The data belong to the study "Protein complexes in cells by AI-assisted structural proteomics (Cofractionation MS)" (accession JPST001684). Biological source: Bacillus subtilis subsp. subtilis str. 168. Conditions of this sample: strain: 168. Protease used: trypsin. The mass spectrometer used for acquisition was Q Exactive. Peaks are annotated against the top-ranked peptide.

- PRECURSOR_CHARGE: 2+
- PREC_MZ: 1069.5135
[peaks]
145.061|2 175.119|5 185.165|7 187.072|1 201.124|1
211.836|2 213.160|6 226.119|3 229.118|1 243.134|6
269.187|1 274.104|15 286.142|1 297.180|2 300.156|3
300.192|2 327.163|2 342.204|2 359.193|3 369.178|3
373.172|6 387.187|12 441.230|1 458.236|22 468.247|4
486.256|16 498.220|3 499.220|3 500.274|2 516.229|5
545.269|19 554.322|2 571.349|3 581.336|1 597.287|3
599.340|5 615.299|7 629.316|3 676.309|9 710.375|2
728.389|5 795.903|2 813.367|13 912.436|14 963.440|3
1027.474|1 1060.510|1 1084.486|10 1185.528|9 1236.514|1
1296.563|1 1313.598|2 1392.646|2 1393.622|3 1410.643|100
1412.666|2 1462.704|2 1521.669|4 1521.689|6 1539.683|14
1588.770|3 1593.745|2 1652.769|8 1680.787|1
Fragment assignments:
y1 175.119
y4 458.236
y5 545.269
y6 676.309
y7 813.367
y8 912.436
y9 1027.474
y10 1084.486
y11 1185.528
y12 1313.598
y13 1410.643
y14 1539.683
y15 1652.769
y18++ 963.440
b2 213.160
b3 300.192
b5 486.256
b6 599.340
b7 728.389
b14 1462.704
b15 1593.745
b16 1680.787
y12-NH3 1296.563
y13-H2O 1392.646
y13-NH3 1393.622
y14-H2O 1521.669
b5-H2O 468.247
b6-H2O 581.336
b7-H2O 710.375
a2 185.165
a6 571.349
p-H2O++ 1060.510
int. SG 145.061
int. GE 187.072
int. LS 201.124
int. PQ 226.119
int. EI 243.134
int. SGE 274.104
int. GEI 300.156
int. TGDV 373.172
int. LSGE 387.187
Candidate peptides:
1. VLSGEIEPQTGDVHMSPGER	0.99
Precursor mass error: +0.7 ppm; Matched intensity: 85%; Protein: Uncharacterized ABC transporter ATP-binding protein YkpA (ykpA, O31716); Position in protein: 46-65; Organism: Bacillus subtilis; Precursor neutral mass: 2137.012 Da